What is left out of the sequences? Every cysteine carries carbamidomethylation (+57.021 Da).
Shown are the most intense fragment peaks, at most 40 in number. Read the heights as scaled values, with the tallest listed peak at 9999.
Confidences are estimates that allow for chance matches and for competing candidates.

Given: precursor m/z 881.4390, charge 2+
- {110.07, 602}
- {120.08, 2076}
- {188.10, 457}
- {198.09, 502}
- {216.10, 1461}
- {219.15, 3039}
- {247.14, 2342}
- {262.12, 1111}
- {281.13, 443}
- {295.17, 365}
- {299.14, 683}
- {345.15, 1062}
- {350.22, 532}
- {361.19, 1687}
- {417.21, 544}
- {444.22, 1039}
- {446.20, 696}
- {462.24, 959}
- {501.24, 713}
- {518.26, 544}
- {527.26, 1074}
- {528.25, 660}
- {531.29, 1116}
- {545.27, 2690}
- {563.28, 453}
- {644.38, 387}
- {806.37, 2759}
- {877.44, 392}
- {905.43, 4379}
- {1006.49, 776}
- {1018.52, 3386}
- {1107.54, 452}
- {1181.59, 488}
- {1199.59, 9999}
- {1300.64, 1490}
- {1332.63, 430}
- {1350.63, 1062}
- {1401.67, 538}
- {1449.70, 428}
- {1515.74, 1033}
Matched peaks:
- y2 +IY, 295.17
- y4 +HV, 531.29
- y5 +L, 644.38
- y10, 1199.59
- y11 +T, 1300.64
- y13 +NT, 1515.74
- b2 +VF, 247.14
- b3 +N, 361.19
- b4 +T, 462.24
- b5 +T, 563.28
- y10-H2O, 1181.59
- b4-H2O, 444.22
- b5-H2O, 545.27
- b12-H2O, 1350.63
- b13-H2O, 1449.70
- a2, 219.15
- int NT-CO, 188.10
- int NT-H2O, 198.09
- int NT, 216.10
- int FN, 262.12
- int LHV, 350.22
- H immonium, 110.07
- F immonium, 120.08
Interpretation: VFNTTPDDLDLHVIY
Probability: 99%
Close rivals: -
Chemical formula: C81H120N18O26
Cleavages seen: 7 of 14
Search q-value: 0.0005
Species: Homo sapiens
Precursor neutral mass: 1760.863 Da

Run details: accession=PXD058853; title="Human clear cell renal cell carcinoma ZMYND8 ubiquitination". Biological source: Homo sapiens. Conditions of this sample: strain: HEK293T; material: cell lysate immunoprecipitate; genotype: overexpression of tagged ZMYND8, ubiquitin and SPOP. The proteins underwent trypsin digestion. The mass spectrometer used for acquisition was LTQ Orbitrap Elite. Where isotope peaks gave a fragment's charge, it was converted to its singly charged m/z.